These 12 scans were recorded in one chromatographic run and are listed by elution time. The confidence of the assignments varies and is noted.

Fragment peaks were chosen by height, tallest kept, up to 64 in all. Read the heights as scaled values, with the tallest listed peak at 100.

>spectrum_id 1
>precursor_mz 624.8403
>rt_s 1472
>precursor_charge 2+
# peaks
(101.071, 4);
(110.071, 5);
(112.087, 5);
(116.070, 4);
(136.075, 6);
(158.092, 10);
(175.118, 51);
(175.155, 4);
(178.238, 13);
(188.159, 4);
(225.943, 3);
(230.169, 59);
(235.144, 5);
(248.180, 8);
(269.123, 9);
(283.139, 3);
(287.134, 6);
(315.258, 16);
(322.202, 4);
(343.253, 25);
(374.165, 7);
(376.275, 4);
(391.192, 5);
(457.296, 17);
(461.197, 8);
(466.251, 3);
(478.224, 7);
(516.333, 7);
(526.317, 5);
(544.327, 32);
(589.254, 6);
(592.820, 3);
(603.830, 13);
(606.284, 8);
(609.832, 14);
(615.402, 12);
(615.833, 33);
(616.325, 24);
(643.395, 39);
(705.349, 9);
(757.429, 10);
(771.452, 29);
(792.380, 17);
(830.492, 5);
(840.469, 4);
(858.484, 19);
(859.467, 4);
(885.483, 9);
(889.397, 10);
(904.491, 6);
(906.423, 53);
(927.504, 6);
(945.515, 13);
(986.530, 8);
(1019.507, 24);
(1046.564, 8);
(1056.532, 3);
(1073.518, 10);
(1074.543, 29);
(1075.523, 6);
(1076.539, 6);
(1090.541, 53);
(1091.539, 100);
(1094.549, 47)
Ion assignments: 101.07 is Imm-Q | 112.09 is Imm-R-NH3 | 158.09 is y1-NH3 | 175.12 is y1 | 230.17 is cleaved tag | 287.13 is y2-NH3 | 315.26 is a1 | 343.25 is b1 | 374.17 is y3-NH3 | 391.19 is y3 | 457.30 is b2 | 461.20 is y4-NH3 | 478.22 is y4 | 516.33 is a3 | 526.32 is b3-H2O | 544.33 is b3 | 589.25 is y5-NH3 | 606.28 is y5 | 615.40 is a4 | 615.83 is precursor-H2O++ | 616.33 is precursor-NH3++ | 643.40 is b4 | 705.35 is y6 | 771.45 is b5 | 792.38 is y7 | 830.49 is a6 | 840.47 is b6-H2O | 858.48 is b6 | 889.40 is y8-NH3 | 906.42 is y8 | 927.50 is b7-H2O | 945.52 is b7
Possible sequences:
1. [TMT6plex]-LNSVQSSER (0.99)

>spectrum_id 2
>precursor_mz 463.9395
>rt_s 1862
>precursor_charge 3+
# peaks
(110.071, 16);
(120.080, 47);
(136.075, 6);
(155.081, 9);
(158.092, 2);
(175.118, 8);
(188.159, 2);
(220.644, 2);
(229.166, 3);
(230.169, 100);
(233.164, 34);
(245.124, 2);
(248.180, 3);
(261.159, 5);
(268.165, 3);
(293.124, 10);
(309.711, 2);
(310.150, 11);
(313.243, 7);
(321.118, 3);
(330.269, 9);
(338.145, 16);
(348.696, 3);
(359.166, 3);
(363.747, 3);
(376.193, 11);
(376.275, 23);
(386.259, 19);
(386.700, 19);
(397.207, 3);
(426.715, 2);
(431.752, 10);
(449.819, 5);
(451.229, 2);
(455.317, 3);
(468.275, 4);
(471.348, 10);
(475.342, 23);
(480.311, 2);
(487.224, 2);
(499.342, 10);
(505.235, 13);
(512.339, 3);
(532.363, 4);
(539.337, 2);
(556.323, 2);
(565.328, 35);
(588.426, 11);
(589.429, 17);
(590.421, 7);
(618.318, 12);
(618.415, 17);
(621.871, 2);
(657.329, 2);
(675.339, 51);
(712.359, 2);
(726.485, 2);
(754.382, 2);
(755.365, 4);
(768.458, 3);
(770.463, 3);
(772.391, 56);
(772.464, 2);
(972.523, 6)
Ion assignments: 120.08 is Imm-F | 155.08 is PG internal | 158.09 is y1-NH3 | 175.12 is y1 | 230.17 is cleaved tag | 233.16 is a2 | 245.12 is y2-NH3 | 261.16 is b2 | 268.17 is PGL internal | 309.71 is b3++ | 359.17 is y3-NH3 | 376.19 is y3 | 386.70 is y7++ | 397.21 is PGLE internal | 455.32 is K[TMT6plex]P internal | 471.35 is LK[TMT6plex] internal | 487.22 is y4-H2O | 505.24 is y4 | 512.34 is K[TMT6plex]PG internal | 556.32 is b8-NH3++ | 565.33 is y8++ | 590.42 is a3 | 618.32 is y5 | 618.42 is b3 | 621.87 is y9++ | 657.33 is y6-H2O | 675.34 is y6 | 754.38 is y7-H2O | 755.37 is y7-NH3 | 772.39 is y7
Possible sequences:
1. FLK[TMT6plex]PGLENSR (0.99)

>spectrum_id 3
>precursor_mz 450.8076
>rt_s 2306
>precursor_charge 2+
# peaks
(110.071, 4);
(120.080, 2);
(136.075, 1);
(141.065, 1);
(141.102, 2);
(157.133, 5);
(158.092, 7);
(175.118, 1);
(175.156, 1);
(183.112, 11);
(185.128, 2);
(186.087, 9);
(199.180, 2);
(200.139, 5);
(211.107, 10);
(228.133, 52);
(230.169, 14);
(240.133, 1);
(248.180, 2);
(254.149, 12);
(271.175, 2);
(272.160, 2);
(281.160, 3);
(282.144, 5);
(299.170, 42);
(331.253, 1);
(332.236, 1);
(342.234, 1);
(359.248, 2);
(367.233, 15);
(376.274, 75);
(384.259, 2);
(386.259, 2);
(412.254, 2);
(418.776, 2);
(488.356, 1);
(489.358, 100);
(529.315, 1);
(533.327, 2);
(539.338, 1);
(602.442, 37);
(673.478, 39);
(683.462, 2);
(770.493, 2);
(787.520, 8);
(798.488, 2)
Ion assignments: 157.13 is a2 | 185.13 is b2 | 228.13 is LGG internal | 230.17 is cleaved tag | 271.18 is a4 | 281.16 is b4-H2O | 299.17 is b4 | 359.25 is y1-NH3 | 376.27 is y1 | 384.26 is a5 | 412.25 is b5 | 489.36 is y2 | 602.44 is y3
Possible sequences:
1. ALGGLLK[TMT6plex] (0.40)
2. ALGGILK[TMT6plex] (0.40)

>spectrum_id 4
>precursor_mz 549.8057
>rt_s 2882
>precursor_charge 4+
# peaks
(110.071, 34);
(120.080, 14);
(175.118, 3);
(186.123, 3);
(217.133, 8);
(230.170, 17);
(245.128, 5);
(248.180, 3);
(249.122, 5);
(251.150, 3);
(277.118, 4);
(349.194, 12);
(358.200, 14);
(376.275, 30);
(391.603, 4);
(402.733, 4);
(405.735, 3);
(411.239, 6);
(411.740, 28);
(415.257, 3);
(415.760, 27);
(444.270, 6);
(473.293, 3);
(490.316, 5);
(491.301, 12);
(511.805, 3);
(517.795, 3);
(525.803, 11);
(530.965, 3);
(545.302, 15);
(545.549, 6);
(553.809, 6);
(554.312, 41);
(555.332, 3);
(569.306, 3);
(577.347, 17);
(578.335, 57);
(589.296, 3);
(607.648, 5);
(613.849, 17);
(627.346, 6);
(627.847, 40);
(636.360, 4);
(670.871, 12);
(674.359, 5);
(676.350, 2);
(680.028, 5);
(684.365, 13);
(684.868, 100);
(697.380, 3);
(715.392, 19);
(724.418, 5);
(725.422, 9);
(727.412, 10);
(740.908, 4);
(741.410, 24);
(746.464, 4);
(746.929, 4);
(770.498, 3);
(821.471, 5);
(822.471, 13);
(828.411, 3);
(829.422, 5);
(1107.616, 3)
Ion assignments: 110.07 is Imm-H | 120.08 is Imm-F | 230.17 is cleaved tag | 251.15 is LH internal | 349.19 is y4-H2O++ | 358.20 is y4++ | 376.28 is y1 | 405.74 is y5-H2O++ | 415.76 is b4++ | 444.27 is b5++ | 473.29 is y2-H2O | 491.30 is y2 | 525.80 is b6++ | 545.30 is y7++ | 545.55 is precursor-NH3++++ | 554.31 is b7++ | 569.31 is b12+++ | 578.34 is y3 | 607.65 is b13+++ | 627.85 is b8++ | 676.35 is b9-NH3++ | 684.87 is b9++ | 697.38 is y4-H2O | 715.39 is y4 | 741.41 is b10++ | 1107.62 is b7
Possible sequences:
1. [TMT6plex]-K[TMT6plex]GAN[Deamidated]GYGFNLHSDK[TMT6plex] (0.95)

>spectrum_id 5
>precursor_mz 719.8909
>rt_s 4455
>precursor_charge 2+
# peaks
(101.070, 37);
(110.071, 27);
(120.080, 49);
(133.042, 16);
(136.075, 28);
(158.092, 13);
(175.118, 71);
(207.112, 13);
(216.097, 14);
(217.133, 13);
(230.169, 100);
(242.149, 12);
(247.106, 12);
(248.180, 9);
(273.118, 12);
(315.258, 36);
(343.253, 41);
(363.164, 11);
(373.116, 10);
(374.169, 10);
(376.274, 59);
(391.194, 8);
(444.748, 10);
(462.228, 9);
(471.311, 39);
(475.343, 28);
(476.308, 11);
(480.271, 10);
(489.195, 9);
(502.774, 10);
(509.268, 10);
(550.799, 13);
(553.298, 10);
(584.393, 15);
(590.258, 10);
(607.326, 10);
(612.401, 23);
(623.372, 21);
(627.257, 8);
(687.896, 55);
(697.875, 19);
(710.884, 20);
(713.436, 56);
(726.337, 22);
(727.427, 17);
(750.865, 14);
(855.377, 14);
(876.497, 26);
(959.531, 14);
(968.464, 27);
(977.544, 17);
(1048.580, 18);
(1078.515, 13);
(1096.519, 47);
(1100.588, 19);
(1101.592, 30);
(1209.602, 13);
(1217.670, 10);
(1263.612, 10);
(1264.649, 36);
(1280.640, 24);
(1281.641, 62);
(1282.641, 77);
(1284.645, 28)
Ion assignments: 101.07 is Imm-Q | 136.08 is Imm-Y | 158.09 is y1-NH3 | 175.12 is y1 | 230.17 is cleaved tag | 273.12 is y2-NH3 | 315.26 is a1 | 343.25 is b1 | 374.17 is y3-NH3 | 391.19 is y3 | 462.23 is y4 | 471.31 is b2 | 584.39 is b3 | 710.88 is precursor-H2O++ | 713.44 is b4 | 726.34 is y6 | 855.38 is y7 | 876.50 is b5 | 959.53 is b6-H2O | 968.46 is y8 | 977.54 is b6 | 1048.58 is b7 | 1078.52 is y9-H2O | 1096.52 is y9 | 1264.65 is b9
Possible sequences:
1. [TMT6plex]-LQLEYTATDR (0.99)

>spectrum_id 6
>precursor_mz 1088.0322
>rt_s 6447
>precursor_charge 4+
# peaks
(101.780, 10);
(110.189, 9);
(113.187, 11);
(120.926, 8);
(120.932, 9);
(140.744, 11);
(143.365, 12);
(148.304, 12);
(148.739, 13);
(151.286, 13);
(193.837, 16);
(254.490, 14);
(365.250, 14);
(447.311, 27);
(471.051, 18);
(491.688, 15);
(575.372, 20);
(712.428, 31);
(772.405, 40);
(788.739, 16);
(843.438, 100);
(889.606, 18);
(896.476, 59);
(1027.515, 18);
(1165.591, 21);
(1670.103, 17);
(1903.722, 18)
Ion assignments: 447.31 is y2 | 575.37 is y3 | 712.43 is y4 | 772.41 is b5 | 843.44 is b6 | 896.48 is y14++ | 1165.59 is b9
Possible sequences:
1. [TMT6plex]-QLEGDAPPQNC[Carbamidomethyl]SEAVTESVEGEPQQAGDQELLHQAK[TMT6plex] via the M+1 peak (0.60)

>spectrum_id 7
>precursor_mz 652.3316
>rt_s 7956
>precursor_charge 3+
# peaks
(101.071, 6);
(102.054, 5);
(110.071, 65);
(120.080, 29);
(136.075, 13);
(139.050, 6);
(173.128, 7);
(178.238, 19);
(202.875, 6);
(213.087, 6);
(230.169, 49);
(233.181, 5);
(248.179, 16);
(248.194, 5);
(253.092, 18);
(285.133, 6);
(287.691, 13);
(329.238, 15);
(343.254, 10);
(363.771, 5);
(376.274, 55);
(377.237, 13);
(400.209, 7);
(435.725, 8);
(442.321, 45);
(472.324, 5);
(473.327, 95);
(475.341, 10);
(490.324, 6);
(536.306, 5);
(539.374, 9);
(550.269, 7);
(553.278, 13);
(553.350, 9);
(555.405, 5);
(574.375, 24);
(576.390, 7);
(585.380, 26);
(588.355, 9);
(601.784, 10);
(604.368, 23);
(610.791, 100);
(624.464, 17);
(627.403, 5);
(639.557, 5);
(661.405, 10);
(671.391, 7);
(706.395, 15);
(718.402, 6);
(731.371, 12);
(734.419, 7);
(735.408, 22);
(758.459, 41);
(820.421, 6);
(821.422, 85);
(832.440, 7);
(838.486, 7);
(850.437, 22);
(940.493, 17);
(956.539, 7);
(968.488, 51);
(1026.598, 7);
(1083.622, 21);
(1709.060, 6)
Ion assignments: 110.07 is Imm-H | 120.08 is Imm-F | 230.17 is cleaved tag | 253.09 is HD internal | 285.13 is FH internal | 376.27 is y1 | 377.24 is b1 | 473.33 is y2 | 490.32 is b2 | 553.28 is b7++ | 601.78 is b8-H2O++ | 604.37 is y3 | 610.79 is b8++ | 706.40 is b4 | 735.41 is y4 | 821.42 is b5 | 850.44 is y5 | 940.49 is a6 | 968.49 is b6
Possible sequences:
1. [TMT6plex]-FITDDFHDMMPK[TMT6plex] (0.99)

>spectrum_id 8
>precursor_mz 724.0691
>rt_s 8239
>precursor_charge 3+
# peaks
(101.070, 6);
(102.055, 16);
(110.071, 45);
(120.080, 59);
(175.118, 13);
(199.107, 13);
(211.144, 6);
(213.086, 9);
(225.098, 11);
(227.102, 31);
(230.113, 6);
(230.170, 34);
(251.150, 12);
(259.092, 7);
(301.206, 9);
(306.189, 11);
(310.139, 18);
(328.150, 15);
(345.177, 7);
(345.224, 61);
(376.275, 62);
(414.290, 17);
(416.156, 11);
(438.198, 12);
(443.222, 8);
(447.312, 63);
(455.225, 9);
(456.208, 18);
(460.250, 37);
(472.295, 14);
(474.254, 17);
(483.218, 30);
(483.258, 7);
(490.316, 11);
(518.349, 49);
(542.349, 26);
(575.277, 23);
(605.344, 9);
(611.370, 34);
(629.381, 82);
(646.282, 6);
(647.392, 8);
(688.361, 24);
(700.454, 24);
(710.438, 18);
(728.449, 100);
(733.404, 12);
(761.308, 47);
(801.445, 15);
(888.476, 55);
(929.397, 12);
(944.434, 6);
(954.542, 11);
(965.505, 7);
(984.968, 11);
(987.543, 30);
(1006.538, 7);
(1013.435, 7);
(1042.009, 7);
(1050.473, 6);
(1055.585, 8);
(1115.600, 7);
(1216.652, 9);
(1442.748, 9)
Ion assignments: 101.07 is Imm-Q | 102.06 is Imm-E | 230.17 is cleaved tag | 376.28 is y1 | 472.30 is b2 | 490.32 is y2 | 605.34 is y3 | 733.40 is y4 | 965.51 is b7-H2O
Possible sequences:
1. [TMT6plex]-ELPPDTTLLDLQN[Deamidated]NK[TMT6plex] (0.50)
2. [TMT6plex]-HVTSC[Carbamidomethyl]TK[TMT6plex]SYEAAK[TMT6plex] via the M+1 peak (0.10)
3. [TMT6plex]-ELPPDTTLLDLQNN[Deamidated]K[TMT6plex] (0.10)

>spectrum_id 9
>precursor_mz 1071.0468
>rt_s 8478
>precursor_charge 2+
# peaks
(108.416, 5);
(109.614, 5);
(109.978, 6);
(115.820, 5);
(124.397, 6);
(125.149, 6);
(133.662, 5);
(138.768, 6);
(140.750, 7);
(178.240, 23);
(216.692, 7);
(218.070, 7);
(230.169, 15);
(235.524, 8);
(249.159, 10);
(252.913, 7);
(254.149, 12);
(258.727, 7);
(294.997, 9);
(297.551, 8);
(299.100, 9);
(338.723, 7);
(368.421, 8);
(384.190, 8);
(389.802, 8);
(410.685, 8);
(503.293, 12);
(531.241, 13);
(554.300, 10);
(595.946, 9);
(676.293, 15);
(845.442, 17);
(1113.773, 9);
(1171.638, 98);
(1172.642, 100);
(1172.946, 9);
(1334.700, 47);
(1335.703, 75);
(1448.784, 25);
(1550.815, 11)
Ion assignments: 230.17 is cleaved tag | 845.44 is y9-NH3 | 1334.70 is b10 | 1335.70 is y13 | 1448.78 is y14
Possible sequences:
1. [TMT6plex]-M[Oxidation]AGWIC[Carbamidomethyl]LVTGAGGFLGQR via the M+2 peak (0.15)
2. [TMT6plex]-M[Oxidation]AGWIC[Carbamidomethyl]LVTGAGGFLGQ[Deamidated]R via the M+1 peak (0.10)

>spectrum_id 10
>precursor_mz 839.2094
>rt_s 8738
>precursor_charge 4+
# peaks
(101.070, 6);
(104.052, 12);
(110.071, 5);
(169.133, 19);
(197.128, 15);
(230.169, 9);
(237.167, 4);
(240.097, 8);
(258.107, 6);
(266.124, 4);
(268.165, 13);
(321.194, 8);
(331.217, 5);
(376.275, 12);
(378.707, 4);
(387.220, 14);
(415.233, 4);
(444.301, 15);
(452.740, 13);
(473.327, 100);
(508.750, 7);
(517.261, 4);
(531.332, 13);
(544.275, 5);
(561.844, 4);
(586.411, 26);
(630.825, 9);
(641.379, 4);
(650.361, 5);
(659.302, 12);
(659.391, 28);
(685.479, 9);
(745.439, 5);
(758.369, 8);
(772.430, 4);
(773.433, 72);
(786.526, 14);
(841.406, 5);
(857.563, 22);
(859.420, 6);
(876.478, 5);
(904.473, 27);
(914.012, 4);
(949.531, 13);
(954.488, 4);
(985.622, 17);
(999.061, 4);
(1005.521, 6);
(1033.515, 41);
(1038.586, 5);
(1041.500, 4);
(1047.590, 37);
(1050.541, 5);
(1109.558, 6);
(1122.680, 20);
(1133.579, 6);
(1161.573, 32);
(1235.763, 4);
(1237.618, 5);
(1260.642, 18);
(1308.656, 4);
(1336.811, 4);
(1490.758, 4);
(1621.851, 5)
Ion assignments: 101.07 is Imm-Q | 104.05 is Imm-M | 110.07 is Imm-H | 169.13 is VP-CO internal | 197.13 is VP internal | 230.17 is cleaved tag | 237.17 is y2++ | 240.10 is EQ-H2O internal | 258.11 is EQ internal | 266.12 is HQ internal | 268.17 is PVA internal | 331.22 is b1 | 376.28 is y1 | 415.23 is PVAF internal | 444.30 is b2 | 473.33 is y2 | 531.33 is b3 | 544.28 is PVAFE internal | 561.84 is y8++ | 586.41 is y3 | 641.38 is b4-H2O | 659.30 is PVAFED internal | 659.39 is b4 | 685.48 is y4 | 745.44 is a5 | 773.43 is b5 | 786.53 is y5 | 857.56 is y6 | 876.48 is a6 | 904.47 is b6 | 914.01 is y14++ | 949.53 is y15++ | 985.62 is y7 | 999.06 is y16++ | 1005.52 is a7 | 1033.52 is b7 | 1038.59 is y17-H2O++ | 1047.59 is y17++ | 1122.68 is y8 | 1133.58 is a8 | 1161.57 is b8 | 1235.76 is y9 | 1260.64 is b9 | 1336.81 is y10
Possible sequences:
1. [TMT6plex]-TLSQNMEQVPVAFEDVTLHQATVLPK[TMT6plex] (0.75)

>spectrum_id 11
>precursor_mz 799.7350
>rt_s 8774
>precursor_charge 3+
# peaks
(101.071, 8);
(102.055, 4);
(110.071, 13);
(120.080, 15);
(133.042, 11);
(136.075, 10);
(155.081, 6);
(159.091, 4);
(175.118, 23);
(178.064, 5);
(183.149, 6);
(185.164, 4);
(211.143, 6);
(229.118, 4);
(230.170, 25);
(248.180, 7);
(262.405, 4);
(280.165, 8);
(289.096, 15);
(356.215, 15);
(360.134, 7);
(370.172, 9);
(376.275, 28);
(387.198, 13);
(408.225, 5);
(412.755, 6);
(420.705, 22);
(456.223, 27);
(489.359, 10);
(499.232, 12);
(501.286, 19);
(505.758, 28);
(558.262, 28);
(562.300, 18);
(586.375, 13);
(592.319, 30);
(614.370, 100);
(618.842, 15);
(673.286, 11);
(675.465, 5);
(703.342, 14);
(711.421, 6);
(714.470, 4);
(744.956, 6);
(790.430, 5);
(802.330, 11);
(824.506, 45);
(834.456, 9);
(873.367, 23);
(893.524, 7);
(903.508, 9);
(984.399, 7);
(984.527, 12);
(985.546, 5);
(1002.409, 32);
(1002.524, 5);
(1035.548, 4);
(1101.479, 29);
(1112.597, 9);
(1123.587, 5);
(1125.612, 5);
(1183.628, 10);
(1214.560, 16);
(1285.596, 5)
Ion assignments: 101.07 is Imm-Q | 102.06 is Imm-E | 133.04 is Imm-C(cam) | 175.12 is y1 | 183.15 is LP-CO internal | 211.14 is LP internal | 229.12 is VE internal | 230.17 is cleaved tag | 289.10 is C[Carbamidomethyl]Q internal | 360.13 is C[Carbamidomethyl]QA internal | 370.17 is y3-NH3 | 387.20 is y3 | 499.23 is PLC[Carbamidomethyl]Q internal | 501.29 is b3 | 558.26 is y5 | 586.38 is a4 | 614.37 is b4 | 673.29 is y6 | 711.42 is b5 | 802.33 is y7 | 824.51 is b6 | 873.37 is y8 | 984.40 is y9-H2O | 984.53 is b7 | 1002.41 is y9 | 1101.48 is y10 | 1112.60 is b8 | 1183.63 is b9 | 1214.56 is y11 | 1285.60 is y12
Possible sequences:
1. [TMT6plex]-DVGLPLC[Carbamidomethyl]QALVEAEN[Deamidated]GNPDR (0.98)

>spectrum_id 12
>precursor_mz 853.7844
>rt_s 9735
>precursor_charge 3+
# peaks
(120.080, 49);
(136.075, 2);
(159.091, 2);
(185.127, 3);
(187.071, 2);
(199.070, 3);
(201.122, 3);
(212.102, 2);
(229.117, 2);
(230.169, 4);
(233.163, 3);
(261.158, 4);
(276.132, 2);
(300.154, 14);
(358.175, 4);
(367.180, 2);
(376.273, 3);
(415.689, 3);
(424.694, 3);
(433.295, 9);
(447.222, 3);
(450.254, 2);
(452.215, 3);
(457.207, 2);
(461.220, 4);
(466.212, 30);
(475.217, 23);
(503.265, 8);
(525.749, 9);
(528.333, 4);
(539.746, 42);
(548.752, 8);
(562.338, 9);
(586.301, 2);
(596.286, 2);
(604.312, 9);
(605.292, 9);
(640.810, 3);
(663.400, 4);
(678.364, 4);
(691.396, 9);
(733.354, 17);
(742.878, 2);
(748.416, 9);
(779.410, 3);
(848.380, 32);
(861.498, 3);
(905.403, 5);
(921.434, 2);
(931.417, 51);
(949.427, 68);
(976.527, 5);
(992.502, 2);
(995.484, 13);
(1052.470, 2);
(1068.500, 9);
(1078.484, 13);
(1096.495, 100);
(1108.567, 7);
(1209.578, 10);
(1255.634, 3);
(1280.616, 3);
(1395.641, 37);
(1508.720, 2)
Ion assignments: 120.08 is Imm-F | 136.08 is Imm-Y | 159.09 is Imm-W | 230.17 is cleaved tag | 376.27 is y1 | 433.30 is y2 | 450.25 is b2 | 562.34 is y3 | 678.36 is b4 | 748.42 is y4 | 779.41 is b5 | 861.50 is y5 | 976.53 is y6 | 995.48 is b7 | 1108.57 is b8 | 1255.63 is b9
Possible sequences:
1. [TMT6plex]-YGIN[Deamidated]TTDIFQTVDLWEGK[TMT6plex] (0.95)

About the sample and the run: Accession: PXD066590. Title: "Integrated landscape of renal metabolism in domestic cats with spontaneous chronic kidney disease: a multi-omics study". Sample origin: Felis catus. Sample details: material: kidney cortex. Proteolysis was carried out with trypsin. Acquisition was done on Orbitrap Fusion Lumos.